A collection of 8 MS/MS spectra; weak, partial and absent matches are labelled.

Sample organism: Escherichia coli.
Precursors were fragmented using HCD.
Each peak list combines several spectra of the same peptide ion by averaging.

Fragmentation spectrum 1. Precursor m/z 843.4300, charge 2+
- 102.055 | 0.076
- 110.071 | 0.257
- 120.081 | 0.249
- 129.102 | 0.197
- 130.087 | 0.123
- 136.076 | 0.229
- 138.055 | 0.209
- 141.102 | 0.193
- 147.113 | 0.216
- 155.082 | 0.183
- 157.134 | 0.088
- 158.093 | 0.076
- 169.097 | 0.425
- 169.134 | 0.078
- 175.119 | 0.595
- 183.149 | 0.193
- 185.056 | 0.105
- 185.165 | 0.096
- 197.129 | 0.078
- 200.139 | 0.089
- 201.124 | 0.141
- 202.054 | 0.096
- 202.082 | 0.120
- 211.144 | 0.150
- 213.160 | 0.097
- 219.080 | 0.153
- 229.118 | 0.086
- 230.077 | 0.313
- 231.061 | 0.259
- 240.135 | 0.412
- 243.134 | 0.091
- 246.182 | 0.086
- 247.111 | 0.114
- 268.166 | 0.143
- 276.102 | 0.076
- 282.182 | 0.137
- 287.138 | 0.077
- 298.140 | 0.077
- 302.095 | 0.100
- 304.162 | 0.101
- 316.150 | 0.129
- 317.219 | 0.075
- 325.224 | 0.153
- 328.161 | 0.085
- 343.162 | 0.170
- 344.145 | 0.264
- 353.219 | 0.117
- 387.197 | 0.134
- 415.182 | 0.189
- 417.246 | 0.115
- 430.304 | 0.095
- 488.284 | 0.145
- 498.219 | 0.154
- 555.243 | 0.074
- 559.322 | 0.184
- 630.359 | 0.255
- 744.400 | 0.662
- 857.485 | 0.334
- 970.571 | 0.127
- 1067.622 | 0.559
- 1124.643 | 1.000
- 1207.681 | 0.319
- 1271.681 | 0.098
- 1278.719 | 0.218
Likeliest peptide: N(deam)DIAM(ox)GPLINAAALER
Probability correct: 0.99
Mods: deamidation on N1 and oxidation on M5 | Elemental formula: C71H120N20O25S | Monoisotopic mass: 1684.8454 Da | From protein: Lactaldehyde dehydrogenase (aldA, P25553)
Annotated peaks: 1124.643 = y11; 744.400 = y7; 175.119 = y1; 1067.622 = y10; 857.485 = y8; 1207.681 = y12-CH4SO; 344.145 = b3; 231.061 = b2; 630.359 = y6; 1278.719 = y13-CH4SO; 183.149 = internal PL-CO; 415.182 = b4; 559.322 = y5; 155.082 = internal GP; 498.219 = b5-CH4SO; 219.080 = internal AM(ox); 211.144 = internal PL; 488.284 = y4; 268.166 = internal GPL; 201.124 = internal DI-CO; 316.150 = a3; 970.571 = y9; 417.246 = y3; 304.162 = y2; 1271.681 = y12; 243.134 = internal LE; 229.118 = internal DI; 328.161 = internal NAAA; 287.138 = y2-NH3; 276.102 = internal AM(ox)G; 158.093 = y1-NH3; 102.055 = immonium E; 555.243 = b6-CH4SO

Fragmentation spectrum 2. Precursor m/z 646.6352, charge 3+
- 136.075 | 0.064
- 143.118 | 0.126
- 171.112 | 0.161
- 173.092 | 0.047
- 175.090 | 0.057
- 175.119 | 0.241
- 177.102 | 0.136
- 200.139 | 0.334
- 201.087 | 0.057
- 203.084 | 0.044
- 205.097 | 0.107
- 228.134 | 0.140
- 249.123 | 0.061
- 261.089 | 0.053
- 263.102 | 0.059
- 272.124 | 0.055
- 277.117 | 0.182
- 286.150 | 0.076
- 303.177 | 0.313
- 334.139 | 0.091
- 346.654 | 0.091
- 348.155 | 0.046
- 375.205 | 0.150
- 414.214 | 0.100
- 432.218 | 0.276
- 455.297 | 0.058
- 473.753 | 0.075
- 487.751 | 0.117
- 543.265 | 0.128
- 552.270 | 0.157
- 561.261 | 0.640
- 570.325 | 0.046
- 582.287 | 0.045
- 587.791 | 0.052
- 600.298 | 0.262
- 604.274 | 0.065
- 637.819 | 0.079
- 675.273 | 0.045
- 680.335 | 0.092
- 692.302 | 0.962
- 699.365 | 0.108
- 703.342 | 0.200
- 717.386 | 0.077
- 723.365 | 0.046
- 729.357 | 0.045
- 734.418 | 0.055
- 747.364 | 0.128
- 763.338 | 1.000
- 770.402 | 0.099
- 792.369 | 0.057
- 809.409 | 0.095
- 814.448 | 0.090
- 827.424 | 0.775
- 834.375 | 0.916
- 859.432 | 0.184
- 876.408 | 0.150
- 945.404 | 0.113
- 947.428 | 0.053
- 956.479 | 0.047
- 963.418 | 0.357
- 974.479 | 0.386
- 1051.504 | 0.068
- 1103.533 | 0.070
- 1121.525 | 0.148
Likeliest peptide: N(deam)IKVDEAGFEAAMEEQR
Probability correct: 0.99
Mods: deamidation on N1 | Elemental formula: C81H128N22O31S | Monoisotopic mass: 1936.8837 Da | From protein: Alanine--tRNA ligase (alaS, P00957)
Annotated peaks: 763.338 = y6; 692.302 = y5; 834.375 = y7; 561.261 = y4; 963.418 = y8; 303.177 = y2; 432.218 = y3; 175.119 = y1; 277.117 = internal FE; 177.102 = internal GF-CO; 945.404 = y8-H2O; 205.097 = internal GF; 414.214 = y3-H2O; 334.139 = internal GFE; 346.654 = y5^2; 249.123 = internal FE-CO; 175.090 = internal AM-CO; 201.087 = internal EA; 272.124 = internal EAA; 261.089 = internal ME; 173.092 = internal EA-CO; 348.155 = internal FEA; 675.273 = y5-NH3; 203.084 = internal AM

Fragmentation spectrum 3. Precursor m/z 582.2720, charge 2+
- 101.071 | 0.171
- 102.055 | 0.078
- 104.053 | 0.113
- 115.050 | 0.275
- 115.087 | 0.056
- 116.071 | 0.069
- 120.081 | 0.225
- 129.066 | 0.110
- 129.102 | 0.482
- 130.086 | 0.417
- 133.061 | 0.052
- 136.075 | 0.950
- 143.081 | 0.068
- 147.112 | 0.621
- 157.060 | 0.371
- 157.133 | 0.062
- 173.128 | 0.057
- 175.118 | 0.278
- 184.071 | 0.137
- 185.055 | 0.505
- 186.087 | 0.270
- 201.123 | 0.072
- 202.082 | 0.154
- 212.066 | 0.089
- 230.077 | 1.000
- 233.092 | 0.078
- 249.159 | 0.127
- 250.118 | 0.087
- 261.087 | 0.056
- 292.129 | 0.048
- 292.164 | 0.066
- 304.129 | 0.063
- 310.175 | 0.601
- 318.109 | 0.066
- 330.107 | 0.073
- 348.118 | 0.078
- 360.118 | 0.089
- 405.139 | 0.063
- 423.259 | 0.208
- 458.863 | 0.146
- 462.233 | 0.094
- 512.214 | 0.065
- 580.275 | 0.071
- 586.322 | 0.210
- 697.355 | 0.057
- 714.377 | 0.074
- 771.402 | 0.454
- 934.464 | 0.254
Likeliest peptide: NN(deam)YGQYLYK
Probability correct: 0.60
Competing matches: N(deam)NYGQYLYK 0.35
The site of the modification is ambiguous.
From protein: Glucose-1-phosphate thymidylyltransferase 1 (rfbA, P37744)
Annotated peaks (best match): 230.077 = b2; 136.075 = immonium Y; 147.112 = y1; 310.175 = y2; 129.102 = y1-H2O; 771.402 = y6; 130.086 = y1-NH3; 186.087 = internal GQ; 934.464 = y7; 586.322 = y4; 423.259 = y3; 101.071 = immonium Q; 202.082 = a2; 462.233 = internal GQYL; 212.066 = b2-H2O; 714.377 = y5; 292.164 = y2-H2O; 512.214 = internal YGQY; 697.355 = y5-NH3; 292.129 = internal QY

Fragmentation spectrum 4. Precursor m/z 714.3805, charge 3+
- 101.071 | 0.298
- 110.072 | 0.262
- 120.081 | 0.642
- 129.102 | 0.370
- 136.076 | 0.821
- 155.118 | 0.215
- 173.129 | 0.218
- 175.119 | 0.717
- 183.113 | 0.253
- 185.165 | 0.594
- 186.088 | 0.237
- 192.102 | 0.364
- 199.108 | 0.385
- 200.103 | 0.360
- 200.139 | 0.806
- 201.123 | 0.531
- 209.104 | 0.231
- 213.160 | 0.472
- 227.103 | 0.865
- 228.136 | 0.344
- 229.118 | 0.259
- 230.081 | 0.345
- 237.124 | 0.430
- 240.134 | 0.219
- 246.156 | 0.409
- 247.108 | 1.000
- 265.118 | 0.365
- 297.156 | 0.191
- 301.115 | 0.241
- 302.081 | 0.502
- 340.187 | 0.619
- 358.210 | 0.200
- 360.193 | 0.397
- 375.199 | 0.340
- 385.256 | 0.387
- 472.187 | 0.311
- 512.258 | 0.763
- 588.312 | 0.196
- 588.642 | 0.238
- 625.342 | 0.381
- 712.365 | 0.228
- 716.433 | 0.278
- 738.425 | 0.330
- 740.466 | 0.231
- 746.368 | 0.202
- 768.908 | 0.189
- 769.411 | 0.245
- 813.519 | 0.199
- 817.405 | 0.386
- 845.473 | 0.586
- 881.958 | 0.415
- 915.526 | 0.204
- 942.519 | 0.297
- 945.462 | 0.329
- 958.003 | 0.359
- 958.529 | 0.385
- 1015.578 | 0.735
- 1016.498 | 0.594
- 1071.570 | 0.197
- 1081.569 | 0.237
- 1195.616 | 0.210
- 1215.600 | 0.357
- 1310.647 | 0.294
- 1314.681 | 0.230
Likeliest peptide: N(deam)GQIMLQPAATSN(deam)GLLLLER
Probability correct: 0.60
Annotated peaks: 1015.578 = y9; 175.119 = y1; 101.071 = immonium Q; 1310.647 = b13-H2O; 301.115 = b3; 1195.616 = b12-H2O; 813.519 = y7

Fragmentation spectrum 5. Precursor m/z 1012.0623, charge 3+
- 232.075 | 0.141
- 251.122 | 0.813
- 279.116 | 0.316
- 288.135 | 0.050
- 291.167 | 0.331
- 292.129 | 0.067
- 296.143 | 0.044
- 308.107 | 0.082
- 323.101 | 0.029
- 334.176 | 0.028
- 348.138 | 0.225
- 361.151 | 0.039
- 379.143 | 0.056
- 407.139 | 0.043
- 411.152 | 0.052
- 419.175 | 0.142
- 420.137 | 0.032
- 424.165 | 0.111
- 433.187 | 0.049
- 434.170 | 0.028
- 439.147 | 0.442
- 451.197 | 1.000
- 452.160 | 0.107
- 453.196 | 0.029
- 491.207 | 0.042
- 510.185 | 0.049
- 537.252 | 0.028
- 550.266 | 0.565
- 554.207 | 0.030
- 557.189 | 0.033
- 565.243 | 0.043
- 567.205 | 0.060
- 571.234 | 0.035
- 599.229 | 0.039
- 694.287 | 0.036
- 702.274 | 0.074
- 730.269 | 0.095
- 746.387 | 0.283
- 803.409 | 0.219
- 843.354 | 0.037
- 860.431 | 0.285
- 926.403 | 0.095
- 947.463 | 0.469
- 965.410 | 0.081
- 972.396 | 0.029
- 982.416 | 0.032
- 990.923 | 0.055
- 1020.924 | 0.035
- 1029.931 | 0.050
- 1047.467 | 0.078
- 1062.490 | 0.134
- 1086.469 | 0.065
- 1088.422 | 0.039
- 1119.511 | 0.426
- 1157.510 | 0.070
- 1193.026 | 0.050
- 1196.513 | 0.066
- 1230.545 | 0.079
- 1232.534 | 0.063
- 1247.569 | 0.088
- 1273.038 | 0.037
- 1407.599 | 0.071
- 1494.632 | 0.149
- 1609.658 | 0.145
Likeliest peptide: N(deam)M(ox)FC(cam)AGY(ph)LEGGKDSC(cam)QGDSGGPVVC(cam)SGK
Probability correct: 0.99
Mods: deamidation on N1, oxidation on M2, carbamidomethylation on C4, phosphorylation on Y7, carbamidomethylation on C15 and carbamidomethylation on C25 | Elemental formula: C119H185N34O49PS4 | Monoisotopic mass: 3033.1650 Da
Annotated peaks: 451.197 = y4; 550.266 = y5; 947.463 = y10; 1119.511 = y12; 291.167 = y3; 860.431 = y9; 746.387 = y7; 803.409 = y8; 1494.632 = y15; 1609.658 = y16; 232.075 = internal C(cam)A; 1062.490 = y11; 926.403 = y19^2; 1247.569 = y13; 308.107 = internal FC(cam); 1230.545 = y13-NH3; 1047.467 = y21^2; 1407.599 = y14; 379.143 = internal FC(cam)A; 990.923 = y20^2; 433.187 = y4-H2O; 982.416 = y20-NH3^2; 434.170 = y4-NH3

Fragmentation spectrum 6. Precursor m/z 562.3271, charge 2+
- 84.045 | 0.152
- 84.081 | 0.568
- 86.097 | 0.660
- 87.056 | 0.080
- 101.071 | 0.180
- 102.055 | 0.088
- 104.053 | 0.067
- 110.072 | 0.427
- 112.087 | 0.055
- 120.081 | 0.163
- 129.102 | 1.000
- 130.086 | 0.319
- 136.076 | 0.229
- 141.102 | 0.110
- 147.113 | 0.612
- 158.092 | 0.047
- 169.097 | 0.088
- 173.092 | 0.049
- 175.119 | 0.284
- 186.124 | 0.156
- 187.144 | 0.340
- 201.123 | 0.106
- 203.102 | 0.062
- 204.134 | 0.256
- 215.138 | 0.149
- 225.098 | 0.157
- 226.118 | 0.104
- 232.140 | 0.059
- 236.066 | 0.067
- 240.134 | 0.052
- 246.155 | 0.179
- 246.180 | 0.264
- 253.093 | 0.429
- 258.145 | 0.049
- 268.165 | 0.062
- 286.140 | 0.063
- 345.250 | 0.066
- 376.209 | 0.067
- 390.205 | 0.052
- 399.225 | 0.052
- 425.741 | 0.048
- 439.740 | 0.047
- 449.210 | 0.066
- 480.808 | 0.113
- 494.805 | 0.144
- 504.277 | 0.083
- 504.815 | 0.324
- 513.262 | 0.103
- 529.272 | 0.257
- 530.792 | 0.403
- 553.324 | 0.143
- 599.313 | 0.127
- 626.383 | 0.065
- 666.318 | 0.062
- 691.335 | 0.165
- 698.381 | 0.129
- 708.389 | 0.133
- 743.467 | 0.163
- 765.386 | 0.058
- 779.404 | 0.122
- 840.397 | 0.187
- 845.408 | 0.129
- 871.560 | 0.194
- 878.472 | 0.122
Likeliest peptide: N(deam)HKDVAIVVK
Probability correct: 0.99
Mods: deamidation on N1 | Elemental formula: C50H86N14O15 | Monoisotopic mass: 1122.6397 Da | From protein: Bifunctional purine biosynthesis protein PurH (purH, P15639)
Annotated peaks: 129.102 = y1-H2O; 86.097 = immonium L/I; 147.113 = y1; 84.081 = immonium K-NH3; 253.093 = b2; 110.072 = immonium H; 504.815 = y9^2; 130.086 = y1-NH3; 246.180 = y2; 871.560 = y8; 743.467 = y7; 225.098 = a2; 553.324 = prec-H2O^2; 878.472 = b8; 779.404 = b7; 236.066 = b2-NH3; 345.250 = y3; 286.140 = internal DVA; 666.318 = b6; 399.225 = internal DVAI; 390.205 = b7^2; 439.740 = b8^2

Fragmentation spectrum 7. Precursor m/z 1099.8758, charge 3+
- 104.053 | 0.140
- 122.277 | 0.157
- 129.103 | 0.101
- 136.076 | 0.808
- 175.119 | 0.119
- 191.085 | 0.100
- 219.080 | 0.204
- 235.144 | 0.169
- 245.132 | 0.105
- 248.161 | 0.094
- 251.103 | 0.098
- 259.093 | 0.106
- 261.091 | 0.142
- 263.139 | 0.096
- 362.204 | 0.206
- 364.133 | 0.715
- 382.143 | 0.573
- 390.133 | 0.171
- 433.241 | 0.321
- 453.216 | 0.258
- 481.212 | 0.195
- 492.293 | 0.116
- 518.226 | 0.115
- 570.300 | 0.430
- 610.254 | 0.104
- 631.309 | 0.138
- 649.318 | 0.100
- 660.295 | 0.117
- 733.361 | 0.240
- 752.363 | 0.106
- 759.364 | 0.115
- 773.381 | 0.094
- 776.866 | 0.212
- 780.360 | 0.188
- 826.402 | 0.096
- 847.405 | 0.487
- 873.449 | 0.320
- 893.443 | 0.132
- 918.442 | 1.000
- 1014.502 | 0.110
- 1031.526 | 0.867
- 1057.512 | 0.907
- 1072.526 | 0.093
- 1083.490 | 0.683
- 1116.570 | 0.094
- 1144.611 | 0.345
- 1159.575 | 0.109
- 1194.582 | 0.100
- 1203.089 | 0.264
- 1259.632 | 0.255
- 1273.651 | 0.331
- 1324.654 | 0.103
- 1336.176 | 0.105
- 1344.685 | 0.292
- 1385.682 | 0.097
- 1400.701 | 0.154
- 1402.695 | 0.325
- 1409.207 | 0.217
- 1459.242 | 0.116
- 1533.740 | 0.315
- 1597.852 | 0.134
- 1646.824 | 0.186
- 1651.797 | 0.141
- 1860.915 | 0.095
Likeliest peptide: MSYVEGLLSSNQKDVLMEEIIANYHANTK
Probability correct: 0.99
Mods: none | Elemental formula: C143H229N37O48S2 | Monoisotopic mass: 3296.6057 Da
Annotated peaks: 918.442 = y8; 1031.526 = y9; 136.076 = immonium Y; 364.133 = b3-H2O; 382.143 = b3; 847.405 = y7; 570.300 = y5; 1144.611 = y10; 1273.651 = y11; 1402.695 = y12; 433.241 = y4; 873.449 = y15^2; 1533.740 = y13; 1344.685 = y24^2; 1203.089 = y21^2; 453.216 = a4; 1259.632 = y22^2; 733.361 = y6; 1409.207 = y25^2; 776.866 = b14^2; 362.204 = y3; 219.080 = b2; 481.212 = b4; 780.360 = b7; 1646.824 = y14; 390.133 = internal MEE; 235.144 = internal YV-CO; 1400.701 = y25-NH3^2; 261.091 = internal ME; 1651.797 = b15; 104.053 = immonium M; 893.443 = b8; 1014.502 = y9-NH3; 1159.575 = y20^2; 752.363 = a7; 259.093 = internal EE; 1336.176 = y24-NH3^2; 245.132 = internal LM; 610.254 = b5; 129.103 = y1-H2O; 191.085 = a2; 1194.582 = y21-NH3^2; 251.103 = internal SY; 263.139 = internal YV; 826.402 = b15^2; 1860.915 = y16; 248.161 = y2

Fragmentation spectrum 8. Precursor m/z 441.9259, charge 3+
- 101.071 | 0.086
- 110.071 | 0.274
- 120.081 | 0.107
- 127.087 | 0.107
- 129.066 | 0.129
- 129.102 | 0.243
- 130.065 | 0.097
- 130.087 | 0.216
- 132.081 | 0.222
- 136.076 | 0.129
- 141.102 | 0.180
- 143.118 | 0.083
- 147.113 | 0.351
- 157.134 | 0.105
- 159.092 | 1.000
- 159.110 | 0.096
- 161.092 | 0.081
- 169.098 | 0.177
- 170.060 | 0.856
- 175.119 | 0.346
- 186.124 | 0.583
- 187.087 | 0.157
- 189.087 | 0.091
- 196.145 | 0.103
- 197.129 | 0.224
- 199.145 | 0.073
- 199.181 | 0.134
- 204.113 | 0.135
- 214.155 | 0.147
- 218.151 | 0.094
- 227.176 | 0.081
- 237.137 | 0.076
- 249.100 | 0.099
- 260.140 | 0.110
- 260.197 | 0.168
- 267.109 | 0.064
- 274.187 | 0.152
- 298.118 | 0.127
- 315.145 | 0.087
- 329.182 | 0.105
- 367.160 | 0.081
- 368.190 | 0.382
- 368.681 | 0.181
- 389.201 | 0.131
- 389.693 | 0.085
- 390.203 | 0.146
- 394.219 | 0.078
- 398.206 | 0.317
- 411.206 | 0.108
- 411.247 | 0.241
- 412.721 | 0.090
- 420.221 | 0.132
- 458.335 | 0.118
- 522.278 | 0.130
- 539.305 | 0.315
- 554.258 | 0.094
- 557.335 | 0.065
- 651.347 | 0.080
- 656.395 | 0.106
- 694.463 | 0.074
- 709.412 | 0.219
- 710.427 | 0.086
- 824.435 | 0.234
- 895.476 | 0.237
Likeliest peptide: NVTSVEHVVVLK
Probability correct: 0.90
Mods: none | Elemental formula: C59H102N16O18 | Monoisotopic mass: 1322.7558 Da | From protein: Acetyl-coenzyme A synthetase (acs, P27550)
Annotated peaks: 186.124 = a2; 147.113 = y1; 110.071 = immonium H; 129.102 = y1-H2O; 130.087 = y1-NH3; 260.197 = y2; 458.335 = y4; 694.463 = y6